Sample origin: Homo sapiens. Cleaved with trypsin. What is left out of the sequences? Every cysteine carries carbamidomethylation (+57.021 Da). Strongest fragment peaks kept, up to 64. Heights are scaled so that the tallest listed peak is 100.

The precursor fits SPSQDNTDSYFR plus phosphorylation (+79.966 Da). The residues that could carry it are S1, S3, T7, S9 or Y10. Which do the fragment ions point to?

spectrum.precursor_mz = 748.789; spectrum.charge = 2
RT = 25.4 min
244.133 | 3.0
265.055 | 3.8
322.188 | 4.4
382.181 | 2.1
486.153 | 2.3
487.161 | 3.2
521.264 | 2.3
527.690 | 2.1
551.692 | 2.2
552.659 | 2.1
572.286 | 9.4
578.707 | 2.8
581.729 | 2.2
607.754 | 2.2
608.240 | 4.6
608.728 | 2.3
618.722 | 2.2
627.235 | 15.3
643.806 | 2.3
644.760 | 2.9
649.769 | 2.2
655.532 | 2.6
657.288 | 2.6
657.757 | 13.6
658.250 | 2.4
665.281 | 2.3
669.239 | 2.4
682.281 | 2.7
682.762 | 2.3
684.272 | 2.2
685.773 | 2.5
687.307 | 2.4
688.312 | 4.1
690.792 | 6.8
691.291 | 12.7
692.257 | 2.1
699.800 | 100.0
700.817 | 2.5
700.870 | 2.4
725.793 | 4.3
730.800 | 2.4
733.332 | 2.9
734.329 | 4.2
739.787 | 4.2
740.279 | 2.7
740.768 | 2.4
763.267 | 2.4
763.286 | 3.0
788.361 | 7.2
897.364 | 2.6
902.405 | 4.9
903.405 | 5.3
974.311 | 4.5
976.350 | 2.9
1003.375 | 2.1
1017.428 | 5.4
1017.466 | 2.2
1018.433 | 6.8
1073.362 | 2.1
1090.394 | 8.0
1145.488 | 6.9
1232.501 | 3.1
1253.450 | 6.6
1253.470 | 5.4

Site = S1; peptide = S[+79.9663]PSQDNTDSYFR. The modification must be on S1, not on S3, to fit b2 at 265.055, y11++ at 665.281 and y10 at 1232.501. On the basis of y6 at 788.361, y8 at 1017.428 and y9 at 1145.488, the site that fits is S1, not T7. It is S1, and not S9, that fits y4 at 572.286, y6 at 788.361 and y9 at 1145.488.

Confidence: probable, 95%
Assigned peaks:
699.800: prec-H3PO4++
572.286: y4
788.361: y6
1145.488: y9
1018.433: y8 13C
1017.428: y8
903.405: y7 13C
902.405: y7
608.240: y10-NH3++
322.188: y2
739.787: prec-H2O++
265.055: b2
1232.501: y10
740.279: prec-NH3++
687.307: y5
665.281: y11++
607.754: y10-H2O++